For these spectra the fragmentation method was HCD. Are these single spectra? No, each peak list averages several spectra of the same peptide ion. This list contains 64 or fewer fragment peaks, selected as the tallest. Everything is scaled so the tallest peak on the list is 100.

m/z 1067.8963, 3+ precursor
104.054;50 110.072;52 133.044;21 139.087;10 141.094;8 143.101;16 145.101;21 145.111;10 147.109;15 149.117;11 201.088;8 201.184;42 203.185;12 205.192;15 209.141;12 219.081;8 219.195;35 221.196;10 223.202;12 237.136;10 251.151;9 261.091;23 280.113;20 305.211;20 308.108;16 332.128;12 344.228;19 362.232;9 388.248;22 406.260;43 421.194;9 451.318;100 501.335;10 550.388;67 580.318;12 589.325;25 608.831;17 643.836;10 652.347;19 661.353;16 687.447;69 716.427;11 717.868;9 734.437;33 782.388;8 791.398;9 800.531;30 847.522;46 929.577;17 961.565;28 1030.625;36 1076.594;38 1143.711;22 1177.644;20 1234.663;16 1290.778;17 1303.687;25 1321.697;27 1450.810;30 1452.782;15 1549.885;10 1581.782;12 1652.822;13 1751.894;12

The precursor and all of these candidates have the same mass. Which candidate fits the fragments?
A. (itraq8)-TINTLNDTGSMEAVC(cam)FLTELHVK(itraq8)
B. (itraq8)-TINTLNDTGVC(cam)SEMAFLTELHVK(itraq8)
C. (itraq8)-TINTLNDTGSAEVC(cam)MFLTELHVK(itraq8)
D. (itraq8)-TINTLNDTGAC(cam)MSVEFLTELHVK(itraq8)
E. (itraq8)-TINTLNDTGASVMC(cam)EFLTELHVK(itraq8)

A

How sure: 0.99
Ions assigned: 104.054 (immonium M) | 110.072 (immonium H) | 133.044 (immonium C(cam)) | 201.088 (int EA) | 209.141 (int HV-CO) | 219.081 (int SM) | 237.136 (int HV) | 251.151 (int LH) | 261.091 (int ME) | 280.113 (int C(cam)F-CO) | 305.211 (intact tag) | 308.108 (int C(cam)F) | 332.128 (int MEA) | 344.228 (y3++) | 406.260 (b1) | 421.194 (int C(cam)FL) | 451.318 (y1) | 501.335 (b2-H2O) | 550.388 (y2) | 687.447 (y3) | 716.427 (b4-H2O) | 734.437 (b4) | 800.531 (y4) | 847.522 (b5) | 929.577 (y5) | 961.565 (b6) | 1030.625 (y6) | 1076.594 (b7) | 1143.711 (y7) | 1177.644 (b8) | 1234.663 (b9) | 1290.778 (y8) | 1303.687 (b10-H2O) | 1321.697 (b10) | 1450.810 (y9) | 1549.885 (y10) | 1581.782 (b12) | 1652.822 (b13) | 1751.894 (b14)